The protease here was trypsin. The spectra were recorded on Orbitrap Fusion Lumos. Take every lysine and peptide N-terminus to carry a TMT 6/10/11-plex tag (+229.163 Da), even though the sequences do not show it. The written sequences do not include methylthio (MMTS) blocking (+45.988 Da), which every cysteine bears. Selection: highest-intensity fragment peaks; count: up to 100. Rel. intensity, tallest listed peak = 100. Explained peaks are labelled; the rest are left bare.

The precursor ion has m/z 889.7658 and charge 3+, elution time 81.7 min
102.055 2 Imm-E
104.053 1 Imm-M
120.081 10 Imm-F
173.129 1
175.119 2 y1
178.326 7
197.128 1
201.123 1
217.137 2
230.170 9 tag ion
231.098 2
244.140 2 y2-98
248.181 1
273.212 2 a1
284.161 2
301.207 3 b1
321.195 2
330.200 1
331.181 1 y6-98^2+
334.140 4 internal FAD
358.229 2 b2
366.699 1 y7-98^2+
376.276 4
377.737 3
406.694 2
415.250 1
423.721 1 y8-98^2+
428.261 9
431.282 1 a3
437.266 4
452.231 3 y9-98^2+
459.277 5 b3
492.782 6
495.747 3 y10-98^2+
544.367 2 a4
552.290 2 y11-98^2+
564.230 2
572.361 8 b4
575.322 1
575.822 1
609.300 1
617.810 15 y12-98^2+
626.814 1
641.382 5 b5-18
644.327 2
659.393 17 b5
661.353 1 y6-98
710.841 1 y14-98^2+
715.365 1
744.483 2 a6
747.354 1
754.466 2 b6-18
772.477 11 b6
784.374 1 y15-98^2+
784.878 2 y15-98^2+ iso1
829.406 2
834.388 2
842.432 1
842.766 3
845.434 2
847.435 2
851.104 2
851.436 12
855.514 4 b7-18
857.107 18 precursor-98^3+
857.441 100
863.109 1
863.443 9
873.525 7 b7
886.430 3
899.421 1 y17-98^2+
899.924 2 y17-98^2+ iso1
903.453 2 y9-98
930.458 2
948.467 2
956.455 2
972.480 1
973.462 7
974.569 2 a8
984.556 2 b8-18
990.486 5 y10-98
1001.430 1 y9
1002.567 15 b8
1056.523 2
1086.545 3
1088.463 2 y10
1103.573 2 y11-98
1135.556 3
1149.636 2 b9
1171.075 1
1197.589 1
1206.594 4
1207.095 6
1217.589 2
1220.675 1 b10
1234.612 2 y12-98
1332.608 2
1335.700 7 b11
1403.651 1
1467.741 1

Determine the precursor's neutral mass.
The value is 2666.276 Da, the product of (m/z − 1.00728) and 3.

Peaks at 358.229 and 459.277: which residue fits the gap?
Gap: 101.048 | Match: threonine (T) | Residue mass: 101.048

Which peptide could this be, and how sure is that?
AGTLSITEFADMLSGNAGGFRS(+79.97)R 0.99

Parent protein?
Plectin (Plec, Q9QXS1), residues 4368 to 4390.

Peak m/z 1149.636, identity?
m/z 1149.636 is b9: the first 9 residues (AGTLSITEF), charge 1+.

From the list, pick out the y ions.
y1, y9 and y10.

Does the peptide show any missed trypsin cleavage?
The enzyme failed to cut after R21, giving a count of 1.